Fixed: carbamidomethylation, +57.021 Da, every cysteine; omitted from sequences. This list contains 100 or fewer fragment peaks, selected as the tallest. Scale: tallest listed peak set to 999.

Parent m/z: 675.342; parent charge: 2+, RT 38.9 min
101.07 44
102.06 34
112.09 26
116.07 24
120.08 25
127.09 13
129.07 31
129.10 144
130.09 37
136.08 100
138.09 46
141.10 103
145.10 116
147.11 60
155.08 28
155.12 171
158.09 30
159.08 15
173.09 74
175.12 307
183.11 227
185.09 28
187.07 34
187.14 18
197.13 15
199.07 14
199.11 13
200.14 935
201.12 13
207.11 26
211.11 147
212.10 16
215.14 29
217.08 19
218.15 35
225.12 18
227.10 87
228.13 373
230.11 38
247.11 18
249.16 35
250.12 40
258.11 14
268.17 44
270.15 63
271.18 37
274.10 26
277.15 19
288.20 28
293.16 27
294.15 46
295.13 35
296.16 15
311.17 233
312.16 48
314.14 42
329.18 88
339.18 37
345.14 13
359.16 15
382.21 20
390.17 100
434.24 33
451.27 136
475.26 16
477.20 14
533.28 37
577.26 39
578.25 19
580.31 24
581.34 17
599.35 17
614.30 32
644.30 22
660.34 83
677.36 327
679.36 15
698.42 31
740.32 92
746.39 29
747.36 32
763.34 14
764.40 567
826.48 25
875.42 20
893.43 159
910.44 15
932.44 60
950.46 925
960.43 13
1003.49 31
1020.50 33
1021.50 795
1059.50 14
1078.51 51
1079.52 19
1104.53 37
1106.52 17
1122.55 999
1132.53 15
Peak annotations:
| m/z | ion |
|---|---|
| 175.12 | y1 |
| 288.20 | y2 |
| 451.27 | y3 |
| 580.31 | y4 |
| 677.36 | y5 |
| 764.40 | y6 |
| 893.43 | y7 |
| 950.46 | y8 |
| 1021.50 | y9 |
| 1122.55 | y10 |
| 228.13 | b2 |
| 329.18 | b3 |
| 158.09 | y1-17 |
| 271.18 | y2-17 |
| 434.24 | y3-17 |
| 660.34 | y5-17 |
| 746.39 | y6-18 |
| 747.36 | y6-17 |
| 875.42 | y7-18 |
| 932.44 | y8-18 |
| 1003.49 | y9-18 |
| 1104.53 | y10-18 |
| 211.11 | b2-17 |
| 311.17 | b3-18 |
| 312.16 | b3-17 |
| 382.21 | b4-18 |
| 200.14 | a2 |
| 101.07 | internal AG-28 |
| 129.07 | internal AG |
| 145.10 | internal TA-28 |
| 155.08 | internal TA-18 |
| 159.08 | internal GE-28 |
| 173.09 | internal TA |
| 185.09 | internal SP |
| 187.07 | internal GE |
| 187.14 | internal LT-28 |
| 197.13 | internal LT-18 |
| 199.07 | internal ES-18 |
| 199.11 | internal PE-28 |
| 212.10 | internal TAG-18 |
| 215.14 | internal LT |
| 217.08 | internal ES |
| 227.10 | internal PE |
| 230.11 | internal TAG |
| 249.16 | internal YL-28 |
| 258.11 | internal AGE |
| 274.10 | internal GES |
| 277.15 | internal YL |
| 314.14 | internal ESP |
| 345.14 | internal AGES |
| 359.16 | internal TAGE |
| 390.17 | internal PEY |
| 477.20 | internal SPEY |
| 102.06 | E immonium |
| 112.09 | R-17 immonium |
| 136.08 | Y immonium |
Peptide call: NLTAGESPEYLR [99%]
Theoretical neutral mass: 1348.6623 Da
Intensity explained: 81%
Backbone bonds with an ion: 10 of 11
From protein: AFP-like domain-containing protein (HMPREF9195_00789, A0AA87TF72)
Measured neutral mass: 1348.669 Da

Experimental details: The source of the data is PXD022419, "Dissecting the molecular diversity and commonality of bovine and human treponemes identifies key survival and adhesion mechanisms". Recorded for this sample: material: cell pellet. The proteins had been digested by trypsin. Note that the instrument was Q Exactive.